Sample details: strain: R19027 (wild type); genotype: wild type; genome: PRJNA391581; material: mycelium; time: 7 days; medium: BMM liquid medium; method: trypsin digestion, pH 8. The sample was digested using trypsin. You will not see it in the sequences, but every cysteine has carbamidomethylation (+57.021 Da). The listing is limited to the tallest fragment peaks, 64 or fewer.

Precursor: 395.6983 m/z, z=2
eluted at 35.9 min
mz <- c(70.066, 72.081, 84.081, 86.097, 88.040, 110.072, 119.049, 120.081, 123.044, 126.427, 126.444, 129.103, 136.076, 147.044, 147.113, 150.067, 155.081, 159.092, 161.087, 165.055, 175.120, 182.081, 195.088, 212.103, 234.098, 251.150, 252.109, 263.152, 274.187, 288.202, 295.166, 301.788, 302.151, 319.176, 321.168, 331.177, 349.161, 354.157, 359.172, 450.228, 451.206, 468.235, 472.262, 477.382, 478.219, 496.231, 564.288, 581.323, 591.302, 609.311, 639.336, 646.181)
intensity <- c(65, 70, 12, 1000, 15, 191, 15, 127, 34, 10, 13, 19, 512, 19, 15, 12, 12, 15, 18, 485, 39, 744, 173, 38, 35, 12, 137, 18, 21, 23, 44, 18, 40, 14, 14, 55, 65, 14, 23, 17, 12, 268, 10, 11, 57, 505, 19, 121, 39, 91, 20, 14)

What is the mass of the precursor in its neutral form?
It is 789.382 Da, since (m/z − 1.00728) × 2 gives that value.

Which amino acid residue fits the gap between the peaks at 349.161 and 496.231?
The difference is 147.070, which corresponds to phenylalanine (F), residue mass 147.068.

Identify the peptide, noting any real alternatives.
HGGPFLY
Certainty: fairly confident, 95%

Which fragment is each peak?
y1 182.08 | y2 295.17 | b2 195.09 | b3 252.11 | b4 349.16 | b5 496.23 | b6 609.31 | b3-18 234.10 | b5-18 478.22 | b6-18 591.30 | a4 321.17 | a5 468.24 | a6 581.32 | int. GP 155.08 | int. GGP 212.10 | int. GPF 302.15 | int. GGPF 359.17 | Imm-P 70.07 | Imm-L/I 86.10 | Imm-H 110.07 | Imm-F 120.08 | Imm-Y 136.08